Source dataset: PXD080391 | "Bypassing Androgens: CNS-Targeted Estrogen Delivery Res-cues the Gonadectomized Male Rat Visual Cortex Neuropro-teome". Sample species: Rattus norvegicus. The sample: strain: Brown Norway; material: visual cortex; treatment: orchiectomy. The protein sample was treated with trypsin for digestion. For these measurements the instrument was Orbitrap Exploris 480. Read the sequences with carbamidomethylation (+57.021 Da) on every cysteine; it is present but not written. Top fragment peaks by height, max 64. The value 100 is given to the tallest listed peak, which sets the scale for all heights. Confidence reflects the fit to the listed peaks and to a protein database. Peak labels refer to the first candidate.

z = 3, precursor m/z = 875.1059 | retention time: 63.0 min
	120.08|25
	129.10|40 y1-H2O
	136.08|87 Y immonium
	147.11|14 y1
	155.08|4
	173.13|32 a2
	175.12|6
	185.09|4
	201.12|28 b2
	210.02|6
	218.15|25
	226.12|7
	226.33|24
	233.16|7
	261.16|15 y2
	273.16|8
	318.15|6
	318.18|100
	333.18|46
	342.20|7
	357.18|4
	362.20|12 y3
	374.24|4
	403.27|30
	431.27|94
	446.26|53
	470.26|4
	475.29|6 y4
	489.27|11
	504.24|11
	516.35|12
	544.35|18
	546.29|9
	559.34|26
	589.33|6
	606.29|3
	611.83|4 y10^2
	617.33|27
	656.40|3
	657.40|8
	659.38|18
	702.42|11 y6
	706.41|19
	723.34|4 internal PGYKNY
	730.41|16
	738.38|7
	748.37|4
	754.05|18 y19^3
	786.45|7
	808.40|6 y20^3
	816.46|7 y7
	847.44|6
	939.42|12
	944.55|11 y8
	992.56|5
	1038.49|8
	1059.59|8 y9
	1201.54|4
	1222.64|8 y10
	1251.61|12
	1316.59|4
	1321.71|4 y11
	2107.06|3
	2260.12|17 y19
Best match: SLYPGYKNYTDVYDKNNLLTNK (very strong, 98%)
Molecular formula: C119H179N29O38
Monoisotopic mass: 2622.2966 Da
Precursor error: -0.3 ppm
Bond coverage: 12 of 21
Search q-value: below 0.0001
Protein: Guanine deaminase (Gda, Q9WTT6)
Location: 253-274
Organism: Rattus norvegicus
Neutral mass: 2622.296 Da